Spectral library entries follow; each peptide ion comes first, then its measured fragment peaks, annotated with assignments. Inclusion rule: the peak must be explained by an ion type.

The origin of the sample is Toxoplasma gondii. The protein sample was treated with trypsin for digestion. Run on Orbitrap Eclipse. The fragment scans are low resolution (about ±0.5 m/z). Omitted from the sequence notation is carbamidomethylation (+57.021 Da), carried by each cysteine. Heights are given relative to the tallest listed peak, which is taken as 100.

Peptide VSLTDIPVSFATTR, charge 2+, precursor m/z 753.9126
120.09;10 = immonium F
187.13;8 = b(2)
282.19;8 = b(3)-H2O
498.31;8 = b(5)-H2O
516.33;11 = b(5)
595.43;8 = y(5)
781.61;7 = y(7)
878.57;100 = y(8)
879.59;41 = y(8) iso1
991.71;10 = y(9)
1106.64;10 = y(10)
1207.74;12 = y(11)
Certainty: almost certain